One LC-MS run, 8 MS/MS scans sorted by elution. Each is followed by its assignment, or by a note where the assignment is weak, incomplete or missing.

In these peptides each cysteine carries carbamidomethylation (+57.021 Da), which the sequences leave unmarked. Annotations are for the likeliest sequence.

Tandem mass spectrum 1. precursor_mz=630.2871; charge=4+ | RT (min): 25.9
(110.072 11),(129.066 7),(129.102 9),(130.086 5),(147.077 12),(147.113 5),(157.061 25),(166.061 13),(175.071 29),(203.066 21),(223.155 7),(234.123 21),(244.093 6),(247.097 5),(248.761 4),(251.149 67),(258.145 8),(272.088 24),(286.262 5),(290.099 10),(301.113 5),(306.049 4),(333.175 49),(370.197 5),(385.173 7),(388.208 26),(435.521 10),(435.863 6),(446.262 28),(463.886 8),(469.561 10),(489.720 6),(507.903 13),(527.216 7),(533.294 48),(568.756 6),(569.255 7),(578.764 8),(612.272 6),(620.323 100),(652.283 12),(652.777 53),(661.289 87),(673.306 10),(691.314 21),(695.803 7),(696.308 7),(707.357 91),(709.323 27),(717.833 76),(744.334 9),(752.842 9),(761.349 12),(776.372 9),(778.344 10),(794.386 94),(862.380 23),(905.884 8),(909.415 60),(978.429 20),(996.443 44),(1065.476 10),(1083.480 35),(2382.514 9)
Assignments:
110.072: Imm-H
129.102: y1-H2O
130.086: y1-NH3
147.077: internal-SS-CO
147.113: y1
157.061: internal-SS-H2O
175.071: internal-SS
203.066: internal-SD
223.155: a2
244.093: internal-DQ
251.149: b2
258.145: y2-H2O
272.088: internal-SSD-H2O
290.099: internal-SSD
301.113: internal-DQG
333.175: y3
370.197: b3-H2O
388.208: b3
446.262: y4
489.720: y10-H2O++
507.903: b14+++
533.294: y5
568.756: b10++
569.255: b10++ isotope
620.323: y6
652.283: b12-H2O++
652.777: b12-NH3++
661.289: b12++
673.306: b6-H2O
691.314: b6
707.357: y7
709.323: b13-NH3++
717.833: b13++
752.842: b14-NH3++
761.349: b14++
776.372: y8-H2O
778.344: b7
794.386: y8
862.380: b16++
905.884: b17++
909.415: y9
978.429: y19++
996.443: y10
1065.476: y21++
1083.480: y11
Putative peptide: IHHSSESKDDQGLSSDSSSSLGEK isolated at M+1
Assignment confidence: fairly confident

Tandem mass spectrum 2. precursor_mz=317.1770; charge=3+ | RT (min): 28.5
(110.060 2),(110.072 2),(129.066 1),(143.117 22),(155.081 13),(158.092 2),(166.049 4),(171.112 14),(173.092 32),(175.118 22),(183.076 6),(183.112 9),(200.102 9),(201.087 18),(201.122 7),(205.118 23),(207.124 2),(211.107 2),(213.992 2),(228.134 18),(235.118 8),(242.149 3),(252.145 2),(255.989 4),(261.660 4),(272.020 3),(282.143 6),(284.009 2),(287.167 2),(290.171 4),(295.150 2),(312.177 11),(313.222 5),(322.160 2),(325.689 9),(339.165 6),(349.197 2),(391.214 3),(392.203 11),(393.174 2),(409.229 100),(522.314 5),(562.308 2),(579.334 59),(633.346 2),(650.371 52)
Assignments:
110.072: Imm-H
129.066: internal-AG
143.117: internal-VA-CO
158.092: y1-NH3
171.112: internal-VA
173.092: a2
175.118: y1
183.076: b2-H2O
201.087: b2
205.118: y3++
207.124: internal-PH-CO
228.134: internal-VAG
235.118: internal-PH
242.149: internal-AGL
261.660: y4++
282.143: b3-H2O
290.171: y5++
295.150: y2-NH3
312.177: y2
325.689: y6++
392.203: y3-NH3
409.229: y3
522.314: y4
562.308: y5-NH3
579.334: y5
633.346: y6-NH3
650.371: y6
Putative peptide: AQ[Deamidated]VAGLPHR
Assignment confidence: confident

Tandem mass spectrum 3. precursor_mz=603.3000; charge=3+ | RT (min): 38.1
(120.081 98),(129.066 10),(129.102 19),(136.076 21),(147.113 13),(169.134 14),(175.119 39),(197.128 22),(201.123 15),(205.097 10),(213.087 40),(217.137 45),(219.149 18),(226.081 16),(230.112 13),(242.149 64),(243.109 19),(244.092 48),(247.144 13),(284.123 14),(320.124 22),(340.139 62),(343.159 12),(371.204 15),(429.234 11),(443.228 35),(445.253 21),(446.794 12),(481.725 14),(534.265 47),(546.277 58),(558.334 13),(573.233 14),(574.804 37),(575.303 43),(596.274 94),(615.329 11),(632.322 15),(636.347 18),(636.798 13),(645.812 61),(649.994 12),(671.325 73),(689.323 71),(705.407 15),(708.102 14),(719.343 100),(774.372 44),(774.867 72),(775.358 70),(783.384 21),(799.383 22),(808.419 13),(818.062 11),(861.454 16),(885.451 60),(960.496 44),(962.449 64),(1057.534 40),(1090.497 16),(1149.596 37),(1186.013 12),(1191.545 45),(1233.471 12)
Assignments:
120.081: Imm-F
129.066: b2
136.076: Imm-Y
175.119: y1
201.123: internal-VT
219.149: internal-FV-CO
230.112: internal-TQ
242.149: b3
247.144: internal-FV
481.725: y8++
534.265: y5
596.274: y10++
636.798: y11-H2O++
645.812: y11++
671.325: y6
719.343: y12++
774.372: y13-H2O++
774.867: y13-NH3++
783.384: y13++
799.383: y7
962.449: y8
1090.497: y9
1191.545: y10
Putative peptide: GAIQFVTQYQHSSGQR isolated at M+1
Assignment confidence: fairly confident

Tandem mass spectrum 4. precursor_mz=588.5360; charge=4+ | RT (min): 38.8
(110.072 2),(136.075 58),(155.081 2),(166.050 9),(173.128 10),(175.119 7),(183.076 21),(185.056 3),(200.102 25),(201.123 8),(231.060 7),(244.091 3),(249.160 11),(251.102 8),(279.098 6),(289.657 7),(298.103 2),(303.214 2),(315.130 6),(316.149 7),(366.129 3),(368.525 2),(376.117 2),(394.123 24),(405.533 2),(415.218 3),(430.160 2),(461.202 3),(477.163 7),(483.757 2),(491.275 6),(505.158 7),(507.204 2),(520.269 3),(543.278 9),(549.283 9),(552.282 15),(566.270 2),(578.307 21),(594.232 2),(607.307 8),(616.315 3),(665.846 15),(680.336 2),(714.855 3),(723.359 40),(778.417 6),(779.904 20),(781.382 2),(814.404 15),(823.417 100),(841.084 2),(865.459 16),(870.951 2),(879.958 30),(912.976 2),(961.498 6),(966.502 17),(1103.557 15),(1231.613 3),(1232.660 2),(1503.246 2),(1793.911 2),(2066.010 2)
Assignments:
110.072: Imm-H
136.075: Imm-Y
173.128: internal-IS-CO
175.119: y1
183.076: b2-NH3
200.102: b2
201.123: internal-IS
231.060: internal-DD
244.091: internal-QD
251.102: internal-DY-CO
279.098: internal-DY
289.657: y5++
298.103: b3-NH3
303.214: y2
315.130: b3
316.149: internal-SLD
368.525: y10+++
394.123: internal-DDY
415.218: internal-SLDV
430.160: b4
483.757: y9++
491.275: y4
507.204: internal-DDYI
520.269: y14+++
543.278: y10-H2O++
549.283: y15+++
552.282: y10++
578.307: y5
607.307: y11-H2O++
616.315: y11++
665.846: y12++
714.855: y13-NH3++
723.359: y13++
778.417: y7
779.904: y14++
814.404: y15-H2O++
823.417: y15++
865.459: y8
870.951: y16-H2O++
879.958: y16++
961.498: y17++
966.502: y9
1103.557: y10
1231.613: y11
Putative peptide: AQDDYISLDVQHTSSISGMKR
Assignment confidence: confident

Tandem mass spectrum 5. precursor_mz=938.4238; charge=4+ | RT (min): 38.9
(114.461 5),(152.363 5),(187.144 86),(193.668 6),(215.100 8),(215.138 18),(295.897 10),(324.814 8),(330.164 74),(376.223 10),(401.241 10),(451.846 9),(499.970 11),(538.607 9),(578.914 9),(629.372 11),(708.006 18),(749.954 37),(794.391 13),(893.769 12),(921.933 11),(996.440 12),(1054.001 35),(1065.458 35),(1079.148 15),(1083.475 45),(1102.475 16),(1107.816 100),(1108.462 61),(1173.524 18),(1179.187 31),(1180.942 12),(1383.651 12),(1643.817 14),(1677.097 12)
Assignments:
187.144: a2
215.100: internal-DV
215.138: b2
330.164: b3
794.391: y8
996.440: y10
1065.458: y21++
1083.475: y11
1107.816: y31+++
1179.187: y33+++
Putative peptide: TLDVSTDEEDKIHHSSESKDDQGLSSDSSSSLGEK isolated at M+1
Assignment confidence: tentative

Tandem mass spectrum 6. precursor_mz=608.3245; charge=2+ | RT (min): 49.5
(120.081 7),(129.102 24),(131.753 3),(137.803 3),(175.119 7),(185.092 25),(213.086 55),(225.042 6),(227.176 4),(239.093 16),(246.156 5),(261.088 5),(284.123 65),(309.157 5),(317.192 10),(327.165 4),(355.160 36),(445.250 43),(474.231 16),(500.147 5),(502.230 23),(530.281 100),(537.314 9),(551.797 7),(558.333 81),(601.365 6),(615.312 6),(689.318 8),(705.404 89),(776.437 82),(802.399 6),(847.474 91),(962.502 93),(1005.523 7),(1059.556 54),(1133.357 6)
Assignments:
120.081: Imm-F
129.102: a1
175.119: y1
185.092: internal-PD-CO
213.086: internal-PD
246.156: y2
284.123: internal-PDA
317.192: y3
355.160: internal-PDAA
445.250: y4
502.230: internal-PDAAF
530.281: y10++
558.333: y5
615.312: internal-PDAAFI
705.404: y6
776.437: y7
847.474: y8
962.502: y9
1059.556: y10
Putative peptide: [Carbamyl]-IPDAAFIQAAR
Assignment confidence: confident

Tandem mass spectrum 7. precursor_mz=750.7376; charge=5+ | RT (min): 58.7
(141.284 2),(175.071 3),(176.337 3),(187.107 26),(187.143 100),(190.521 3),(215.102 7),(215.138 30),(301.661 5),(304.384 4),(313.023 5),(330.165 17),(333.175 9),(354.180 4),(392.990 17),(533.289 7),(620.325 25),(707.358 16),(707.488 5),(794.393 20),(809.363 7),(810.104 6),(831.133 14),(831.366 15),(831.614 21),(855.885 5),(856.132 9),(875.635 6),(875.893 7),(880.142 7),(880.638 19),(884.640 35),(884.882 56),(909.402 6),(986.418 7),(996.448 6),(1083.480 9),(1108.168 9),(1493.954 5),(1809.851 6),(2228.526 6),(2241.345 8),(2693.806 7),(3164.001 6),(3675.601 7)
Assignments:
175.071: internal-SS
187.107: internal-VS
187.143: a2
215.102: internal-DV
215.138: b2
301.661: y6-H2O++
330.165: b3
333.175: y3
354.180: y7++
533.289: y5
620.325: y6
707.358: y7
794.393: y8
909.402: y9
996.448: y10
1083.480: y11
Putative peptide: TLDVSTDEEDKIHHSSESKDDQGLSSDSSSSLGEK
Assignment confidence: fairly confident

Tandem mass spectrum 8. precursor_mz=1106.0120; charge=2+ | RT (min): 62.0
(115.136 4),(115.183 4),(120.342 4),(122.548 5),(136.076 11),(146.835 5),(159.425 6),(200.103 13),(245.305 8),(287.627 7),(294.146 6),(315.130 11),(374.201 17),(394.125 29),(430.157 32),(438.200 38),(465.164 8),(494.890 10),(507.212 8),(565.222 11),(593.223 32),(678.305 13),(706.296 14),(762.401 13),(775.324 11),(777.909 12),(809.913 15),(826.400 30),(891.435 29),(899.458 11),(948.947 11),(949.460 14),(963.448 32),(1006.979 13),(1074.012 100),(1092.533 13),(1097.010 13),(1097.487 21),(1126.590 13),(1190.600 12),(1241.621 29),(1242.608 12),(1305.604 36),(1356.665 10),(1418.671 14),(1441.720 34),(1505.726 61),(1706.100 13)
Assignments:
136.076: Imm-Y
200.103: b2
294.146: y2
315.130: b3
374.201: y4-CH4SO
394.125: internal-DDY
430.157: b4
438.200: y4
565.222: a5
593.223: b5
678.305: a6
706.296: b6
762.401: y8-CH4SO
775.324: b7-H2O
777.909: y15-CH4SO++
809.913: y15++
826.400: y8
891.435: y16++
899.458: y9-CH4SO
948.947: y17++
963.448: y9
1074.012: prec-CH4SO++
1097.010: prec-H2O++
1097.487: prec-NH3++
1126.590: y11-CH4SO
1190.600: y11
1305.604: y12
1418.671: y13
1441.720: y14-CH4SO
1505.726: y14
Putative peptide: AQDDYISLDVQHTSSISGM[Oxidation]K
Assignment confidence: confident

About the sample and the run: Sample: Homo sapiens. enzyme=trypsin. Fragmentation was done with HCD.